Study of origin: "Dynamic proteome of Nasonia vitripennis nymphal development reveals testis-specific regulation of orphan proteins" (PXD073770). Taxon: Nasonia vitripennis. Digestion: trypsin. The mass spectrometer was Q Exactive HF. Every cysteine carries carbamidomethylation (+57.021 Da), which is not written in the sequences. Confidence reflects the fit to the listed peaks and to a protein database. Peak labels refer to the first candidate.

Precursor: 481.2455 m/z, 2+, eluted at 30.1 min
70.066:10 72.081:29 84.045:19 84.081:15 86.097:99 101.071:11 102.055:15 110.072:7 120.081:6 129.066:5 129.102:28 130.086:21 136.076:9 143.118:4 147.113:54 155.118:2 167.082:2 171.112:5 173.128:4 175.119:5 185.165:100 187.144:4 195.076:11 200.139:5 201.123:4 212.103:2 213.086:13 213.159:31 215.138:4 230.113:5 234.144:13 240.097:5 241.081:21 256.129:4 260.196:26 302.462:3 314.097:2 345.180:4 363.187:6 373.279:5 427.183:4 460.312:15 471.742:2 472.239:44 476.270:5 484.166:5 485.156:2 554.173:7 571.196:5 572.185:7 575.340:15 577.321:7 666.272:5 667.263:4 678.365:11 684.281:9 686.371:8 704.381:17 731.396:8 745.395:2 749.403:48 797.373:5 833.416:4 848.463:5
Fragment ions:
E-H2O immonium 84.045
K-NH3 immonium 84.081
L/I immonium 86.097
a1 101.071
E immonium 102.055
y1-H2O 129.102
y1-NH3 130.086
y1 147.113
internal SL-CO 173.128
internal SL 201.123
a2 230.113
b2-H2O 240.097
b2-NH3 241.081
y2 260.196
y3 373.279
y4 460.312
p-H2O(2+) 472.239
b4-H2O 484.166
b5-H2O 571.196
b5-NH3 572.185
y5 575.340
b6-H2O 684.281
y6-H2O 686.371
y6 704.381
b7-H2O 797.373
y7 833.416
Peptide call: QEEDSLLK, almost certain
Modifications: none; Chemical formula: C40H68N10O17; Precursor mass error: +0.1 ppm; Share of listed intensity explained: 54%; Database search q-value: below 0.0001; Precursor neutral mass: 960.476 Da
Further peaks fit a co-eluting peptide: LVATTLESK/2 at m/z 481.28, with b2 213.159, y2 234.144, y3 363.187, y4 476.270, y5 577.321, y6 678.365, y7 749.403